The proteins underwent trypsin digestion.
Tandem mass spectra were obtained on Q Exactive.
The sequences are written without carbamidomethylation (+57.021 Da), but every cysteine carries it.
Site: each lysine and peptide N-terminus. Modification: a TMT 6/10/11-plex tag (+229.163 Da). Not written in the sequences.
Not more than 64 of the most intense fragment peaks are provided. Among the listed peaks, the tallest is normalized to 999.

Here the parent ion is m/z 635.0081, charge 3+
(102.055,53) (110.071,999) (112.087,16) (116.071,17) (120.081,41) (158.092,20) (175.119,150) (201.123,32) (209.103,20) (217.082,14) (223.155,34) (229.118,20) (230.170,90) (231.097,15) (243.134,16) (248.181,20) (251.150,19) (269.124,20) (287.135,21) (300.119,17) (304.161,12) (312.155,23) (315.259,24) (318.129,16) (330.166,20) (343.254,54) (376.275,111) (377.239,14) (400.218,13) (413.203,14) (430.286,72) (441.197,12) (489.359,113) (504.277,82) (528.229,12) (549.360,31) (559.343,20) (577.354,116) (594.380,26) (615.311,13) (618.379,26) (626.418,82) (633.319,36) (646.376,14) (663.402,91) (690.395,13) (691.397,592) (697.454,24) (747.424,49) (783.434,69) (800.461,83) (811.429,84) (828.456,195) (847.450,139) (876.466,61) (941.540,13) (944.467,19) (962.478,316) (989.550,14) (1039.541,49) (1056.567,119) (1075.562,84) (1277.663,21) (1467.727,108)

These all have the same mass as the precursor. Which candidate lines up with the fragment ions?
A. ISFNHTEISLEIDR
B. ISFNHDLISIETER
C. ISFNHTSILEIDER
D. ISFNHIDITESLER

D
b and y ions with a match: 7 for A, 10 for B, 8 for C and 14 for D.

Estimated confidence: high
Identified fragments: 102.055 E immonium; 110.071 H immonium; 112.087 R-NH3 immonium; 120.081 F immonium; 158.092 y1-NH3; 175.119 y1; 201.123 internal SL; 217.082 internal ES; 223.155 internal HI-CO; 229.118 internal ID; 230.170 whole tag; 231.097 internal TE; 243.134 internal LE; 251.150 internal HI; 287.135 y2-NH3; 300.119 internal TES-H2O; 304.161 y2; 312.155 internal DIT-H2O; 315.259 a1; 318.129 internal TES; 330.166 internal DIT; 343.254 b1; 400.218 y3-NH3; 430.286 b2; 504.277 y4; 549.360 a3; 559.343 b3-H2O; 577.354 b3; 615.311 y5-H2O; 633.319 y5; 663.402 a4; 691.397 b4; 800.461 a5; 811.429 b5-NH3; 828.456 b5; 847.450 y7; 941.540 b6; 944.467 y8-H2O; 962.478 y8; 1039.541 b7-NH3; 1056.567 b7; 1075.562 y9